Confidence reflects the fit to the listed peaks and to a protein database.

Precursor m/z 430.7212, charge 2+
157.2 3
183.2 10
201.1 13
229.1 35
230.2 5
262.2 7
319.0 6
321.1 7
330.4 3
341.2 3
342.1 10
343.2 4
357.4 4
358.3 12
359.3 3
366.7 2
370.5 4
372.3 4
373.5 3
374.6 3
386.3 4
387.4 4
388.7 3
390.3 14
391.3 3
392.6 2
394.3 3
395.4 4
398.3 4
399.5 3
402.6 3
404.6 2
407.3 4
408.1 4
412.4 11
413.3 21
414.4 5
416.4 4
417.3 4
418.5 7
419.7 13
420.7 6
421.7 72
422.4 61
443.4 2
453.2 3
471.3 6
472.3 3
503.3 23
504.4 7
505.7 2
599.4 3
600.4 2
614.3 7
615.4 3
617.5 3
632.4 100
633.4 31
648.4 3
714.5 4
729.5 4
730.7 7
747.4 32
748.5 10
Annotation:
* 262.2 = y2
* 390.3 = y3
* 503.3 = y4
* 632.4 = y5
* 747.4 = y6
* 229.1 = b2
* 358.3 = b3
* 471.3 = b4
* 599.4 = b5
* 714.5 = b6
* 372.3 = y3-H2O
* 614.3 = y5-H2O
* 453.2 = b4-H2O
* 201.1 = a2
* 421.7 = precursor-H2O++
* 359.3 = b3 isotope
* 391.3 = y3 isotope
* 504.4 = y4 isotope
* 633.4 = y5 isotope
* 748.5 = y6 isotope
Plausible peptides: {"LDELQDK": "98%"}
Calculated mass: 859.4287 Da | Error: -1.0 ppm | Bond coverage: 6 of 6 | Measured neutral mass: 859.428 Da | Order not shown by the fragments: none

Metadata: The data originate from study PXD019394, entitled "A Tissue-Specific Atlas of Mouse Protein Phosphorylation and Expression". The sample was obtained from Mus musculus. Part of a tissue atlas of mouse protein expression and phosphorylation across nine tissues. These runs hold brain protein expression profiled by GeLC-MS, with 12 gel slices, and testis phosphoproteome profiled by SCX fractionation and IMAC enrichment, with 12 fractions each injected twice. Sample conditions: run type: fraction series; material: brain; extract: whole proteome, in-gel tryptic digest; fraction: 12. The digestion used trypsin. Acquisition: CID on LTQ Orbitrap. Fragment masses are of low resolution, good to about 0.5 m/z.